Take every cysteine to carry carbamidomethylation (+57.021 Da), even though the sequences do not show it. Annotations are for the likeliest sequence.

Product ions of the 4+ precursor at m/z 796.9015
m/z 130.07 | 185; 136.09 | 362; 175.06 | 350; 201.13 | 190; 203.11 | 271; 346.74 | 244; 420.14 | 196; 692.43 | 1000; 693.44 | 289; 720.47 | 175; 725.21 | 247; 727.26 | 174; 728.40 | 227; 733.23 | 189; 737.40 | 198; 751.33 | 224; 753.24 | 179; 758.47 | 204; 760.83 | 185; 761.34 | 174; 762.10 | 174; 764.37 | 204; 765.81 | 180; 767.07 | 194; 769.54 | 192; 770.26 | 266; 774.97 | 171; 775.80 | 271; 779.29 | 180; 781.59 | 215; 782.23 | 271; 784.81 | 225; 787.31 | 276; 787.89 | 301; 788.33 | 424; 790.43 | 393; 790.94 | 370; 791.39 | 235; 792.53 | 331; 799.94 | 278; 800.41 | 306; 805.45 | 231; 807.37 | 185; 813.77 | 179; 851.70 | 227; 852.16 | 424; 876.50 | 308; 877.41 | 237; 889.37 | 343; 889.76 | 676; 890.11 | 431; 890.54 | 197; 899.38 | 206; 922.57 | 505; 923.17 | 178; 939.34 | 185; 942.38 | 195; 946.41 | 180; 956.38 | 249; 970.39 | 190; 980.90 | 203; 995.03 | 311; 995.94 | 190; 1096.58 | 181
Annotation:
y(1) +R 175.06
y(6) 692.43
y(6)²⁺ 346.74
y(7) +L 805.45
y(8) +A 876.50
y(10) +GY 1096.58
y(14)²⁺ 799.94
y(20)³⁺ 727.26
y(24)³⁺ 852.16
y(25)³⁺ +L 889.76
y(26)³⁺ +V 922.57
y(28)³⁺ +GC 995.03
b(2) +TT 203.11
b(4) +GC 420.14
b(19)²⁺ 980.90
b(16)-H2O²⁺ or y(22)³⁺ 784.81
precursor-H2O⁴⁺ 792.53
Imm-Y 136.09
y(6) 13C 693.44
Peptide call: TTGCVLDSGDGVSHTVPIYEGYALPHAIVR
Match probability: 0.99
Calculated mass: 3183.5659 Da | Error: +3.4 ppm | Matched intensity: 39% | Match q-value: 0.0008 | Residues whose order the peaks leave open: G3-C4, D7-D10, G11-V16, P17-Y19, G21-Y22, P25-V29

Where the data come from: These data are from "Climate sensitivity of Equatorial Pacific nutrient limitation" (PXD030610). 100–120 l seawater filtered on 3 µm and 0.2 µm filters; SDS/HEPES extraction, magnetic bead (SP3) cleanup, trypsin digestion; C18 nanoLC, 100-min gradient, Orbitrap Fusion DDA with ion-trap MS/MS; label-free spectral counting. The sample was digested using trypsin. Instrument of acquisition: Orbitrap Fusion. MS2 resolution: low (0.5 m/z tolerance).